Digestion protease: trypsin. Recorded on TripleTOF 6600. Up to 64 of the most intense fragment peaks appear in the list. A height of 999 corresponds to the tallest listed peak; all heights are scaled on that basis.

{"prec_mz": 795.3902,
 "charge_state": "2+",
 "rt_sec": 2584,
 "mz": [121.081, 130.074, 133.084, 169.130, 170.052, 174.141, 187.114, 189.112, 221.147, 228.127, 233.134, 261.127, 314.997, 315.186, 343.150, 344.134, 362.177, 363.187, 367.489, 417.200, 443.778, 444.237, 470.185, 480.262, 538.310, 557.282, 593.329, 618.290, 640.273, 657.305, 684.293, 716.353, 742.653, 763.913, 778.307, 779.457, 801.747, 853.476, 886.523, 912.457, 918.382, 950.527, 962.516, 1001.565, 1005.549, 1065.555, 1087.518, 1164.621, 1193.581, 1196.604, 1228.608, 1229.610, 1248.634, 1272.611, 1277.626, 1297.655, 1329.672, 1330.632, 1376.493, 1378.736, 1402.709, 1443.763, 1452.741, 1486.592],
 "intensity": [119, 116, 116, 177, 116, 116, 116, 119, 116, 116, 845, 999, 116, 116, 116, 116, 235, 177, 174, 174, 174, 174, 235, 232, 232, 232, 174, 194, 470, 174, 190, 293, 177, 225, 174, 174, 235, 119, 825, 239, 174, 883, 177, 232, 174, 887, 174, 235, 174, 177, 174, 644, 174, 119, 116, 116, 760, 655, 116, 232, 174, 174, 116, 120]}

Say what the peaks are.
480.262 y4, 853.476 y7 +M(ox)LL, 950.527 y8 +P, 1065.555 y9 +D, 1228.608 y10 +Y, 1329.672 y11 +T, 261.127 b2 +M(ox)L, 362.177 b3 +T, 640.273 b5 +YD, 315.186 y3-H2O, 886.523 y8-CH4SO, 1164.621 y10-CH4SO, 233.134 a2

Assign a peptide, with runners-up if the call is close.
M(ox)LTYDPM(ox)LLFTGR, probability 99%

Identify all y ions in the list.
y4, y7, y8, y9, y10 and y11.

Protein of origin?
All-trans-retinol dehydrogenase [NAD(+)] ADH7 (ADH7, P40394, Homo sapiens), residues 312 to 324.

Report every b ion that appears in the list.
b2, b3 and b5.

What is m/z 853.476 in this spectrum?
m/z 853.476 is labelled y7, which refers to the last 7 residues (MLLFTGR), charge 1+.